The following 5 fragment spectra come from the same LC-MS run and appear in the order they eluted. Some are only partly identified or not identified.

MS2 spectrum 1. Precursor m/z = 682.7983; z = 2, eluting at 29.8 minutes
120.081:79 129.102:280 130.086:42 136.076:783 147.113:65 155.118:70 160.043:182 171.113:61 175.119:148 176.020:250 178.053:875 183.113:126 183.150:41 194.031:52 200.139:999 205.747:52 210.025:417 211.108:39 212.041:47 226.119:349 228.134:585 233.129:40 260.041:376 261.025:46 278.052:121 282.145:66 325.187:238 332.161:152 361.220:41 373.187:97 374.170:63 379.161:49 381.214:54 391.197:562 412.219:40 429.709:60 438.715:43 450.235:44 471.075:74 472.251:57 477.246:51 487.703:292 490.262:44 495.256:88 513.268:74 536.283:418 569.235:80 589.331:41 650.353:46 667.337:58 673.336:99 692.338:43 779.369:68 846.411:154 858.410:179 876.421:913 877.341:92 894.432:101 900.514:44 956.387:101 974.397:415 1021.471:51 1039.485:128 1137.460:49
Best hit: NLYPSSS(+79.97)PYTR
Probability: 0.80
Competing matches: NLYPSS(+79.97)SPYTR (0.20)
The fragments leave the site open.
Marked peaks (best match):
136.076  immonium Y
175.119  y1
200.139  a2
211.108  b2-17
228.134  b2
373.187  b3-18
374.170  b3-17
391.197  b3
438.715  y8-98(2+)
487.703  y8(2+)
536.283  y4
569.235  y9(2+)
692.338  y6-98
779.369  y7-98
876.421  y8-98
877.341  y7
956.387  y8-18
974.397  y8
1039.485  y9-98
1137.460  y9

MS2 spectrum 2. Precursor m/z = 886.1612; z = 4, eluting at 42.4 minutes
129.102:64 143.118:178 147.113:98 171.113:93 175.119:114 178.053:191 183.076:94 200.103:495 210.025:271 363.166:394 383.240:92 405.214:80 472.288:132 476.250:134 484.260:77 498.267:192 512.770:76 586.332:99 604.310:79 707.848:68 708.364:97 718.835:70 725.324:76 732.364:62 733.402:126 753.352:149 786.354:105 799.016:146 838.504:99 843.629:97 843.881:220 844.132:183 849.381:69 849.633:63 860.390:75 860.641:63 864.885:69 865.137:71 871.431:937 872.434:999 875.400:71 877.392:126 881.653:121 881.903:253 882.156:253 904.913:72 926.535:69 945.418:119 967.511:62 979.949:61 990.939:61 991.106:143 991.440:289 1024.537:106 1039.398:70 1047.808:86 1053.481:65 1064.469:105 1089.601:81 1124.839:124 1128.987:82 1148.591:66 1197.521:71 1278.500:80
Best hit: GLTEGLHGFHVHEFGDNTAGC(+57.02)TSAGPHFNPLSR with a sodium ion in place of a proton (+21.982 Da); the site is not settled
Probability: 0.40
Marked peaks:
143.118  a2
171.113  b2
175.119  y1
472.288  y4
484.260  y8(2+)
512.770  y9(2+)
586.332  y5
708.364  b7
718.835  b13(2+)
733.402  y6
843.629  y31(4+)
843.881  y31(4+) iso1
844.132  y31(4+) iso2
877.392  y24(3+)
881.653  prec-18(4+)
881.903  prec-17(4+)
882.156  prec-17(4+) iso1
945.418  y26(3+)
967.511  y8
979.949  y19(2+)
991.106  y27(3+)
991.440  y27(3+) iso1
1024.537  y9
1047.808  y29(3+)
1053.481  y20(2+)
1128.987  y21(2+)
1148.591  b11
1197.521  y22(2+)

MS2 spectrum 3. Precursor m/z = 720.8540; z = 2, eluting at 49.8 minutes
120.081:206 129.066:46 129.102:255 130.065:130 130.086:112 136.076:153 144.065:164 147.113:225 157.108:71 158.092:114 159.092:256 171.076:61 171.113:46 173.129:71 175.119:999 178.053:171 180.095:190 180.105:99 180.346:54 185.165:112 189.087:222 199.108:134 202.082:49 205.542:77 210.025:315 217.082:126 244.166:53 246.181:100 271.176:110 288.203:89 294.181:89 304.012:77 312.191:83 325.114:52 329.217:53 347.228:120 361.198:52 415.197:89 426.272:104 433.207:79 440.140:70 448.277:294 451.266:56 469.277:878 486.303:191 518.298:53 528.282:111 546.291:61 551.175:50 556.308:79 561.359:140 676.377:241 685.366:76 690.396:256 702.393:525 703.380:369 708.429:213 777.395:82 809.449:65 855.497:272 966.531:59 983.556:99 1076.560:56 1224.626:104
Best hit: DTN(-17.03)GSQFFITTVK
Probability: 0.70
Marked peaks:
120.081  immonium F
129.102  y1-18
130.086  y1-17
147.113  y1
189.087  a2
217.082  b2
246.181  y2
329.217  y3-18
347.228  y3
440.140  b5-18
448.277  y4
561.359  y5
708.429  y6
855.497  y7
966.531  y8-17
983.556  y8
1224.626  y11

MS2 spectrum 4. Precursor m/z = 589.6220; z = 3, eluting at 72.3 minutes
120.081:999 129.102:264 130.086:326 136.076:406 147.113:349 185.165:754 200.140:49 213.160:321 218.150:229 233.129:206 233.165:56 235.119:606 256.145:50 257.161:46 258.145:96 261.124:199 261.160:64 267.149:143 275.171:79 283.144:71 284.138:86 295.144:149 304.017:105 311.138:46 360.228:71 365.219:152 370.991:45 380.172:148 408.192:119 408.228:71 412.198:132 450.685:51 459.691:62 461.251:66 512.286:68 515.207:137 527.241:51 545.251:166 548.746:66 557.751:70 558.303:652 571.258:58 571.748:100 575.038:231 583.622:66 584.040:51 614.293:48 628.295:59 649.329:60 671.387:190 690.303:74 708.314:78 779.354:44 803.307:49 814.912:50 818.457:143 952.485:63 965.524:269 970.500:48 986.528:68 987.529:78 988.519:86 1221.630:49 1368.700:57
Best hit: HPYFYAPELLFFAK with an aluminium ion in place of three protons (+23.958 Da); the site is not settled
Probability: 0.90
Marked peaks:
120.081  immonium F
129.102  y1-18
130.086  y1-17
136.076  immonium Y
147.113  y1
200.140  y2-18
218.150  y2
233.129  PY-28 internal
233.165  LF-28 internal
235.119  b2
261.124  PY internal
261.160  LF internal
267.149  FF-28 internal
283.144  YF-28 internal
295.144  FF internal
311.138  YF internal
365.219  y3
380.172  b3-18
408.192  PYF internal
408.228  LFF internal
512.286  y4
515.207  b8(2+)
527.241  b4-18
545.251  b4
571.258  PYFY internal
571.748  b9(2+)
583.622  prec-18(3+)
628.295  b10(2+)
690.303  b5-18
708.314  b5
779.354  b6
970.500  y8-18

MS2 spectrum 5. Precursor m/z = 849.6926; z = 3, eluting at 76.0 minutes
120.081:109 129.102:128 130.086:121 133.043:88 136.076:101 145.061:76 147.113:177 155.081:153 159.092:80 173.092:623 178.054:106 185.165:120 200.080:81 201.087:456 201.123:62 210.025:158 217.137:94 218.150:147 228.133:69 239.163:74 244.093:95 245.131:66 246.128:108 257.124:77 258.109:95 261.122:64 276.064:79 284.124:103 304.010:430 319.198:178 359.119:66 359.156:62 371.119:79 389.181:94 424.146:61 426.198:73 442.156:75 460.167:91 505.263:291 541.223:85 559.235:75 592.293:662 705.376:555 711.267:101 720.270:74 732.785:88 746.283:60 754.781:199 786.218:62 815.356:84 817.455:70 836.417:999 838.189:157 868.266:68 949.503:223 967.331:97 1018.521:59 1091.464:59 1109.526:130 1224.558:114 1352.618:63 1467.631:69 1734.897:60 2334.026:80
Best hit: no confident match

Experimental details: organism=Homo sapiens. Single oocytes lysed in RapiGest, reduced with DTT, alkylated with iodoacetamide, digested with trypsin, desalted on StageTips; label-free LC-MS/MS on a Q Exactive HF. Experimental condition: material: oocyte (single cell); time: metaphase II; treatment: in vitro maturation. Proteins were subjected to digestion with trypsin. Instrument = Q Exactive HF; fragmentation = HCD.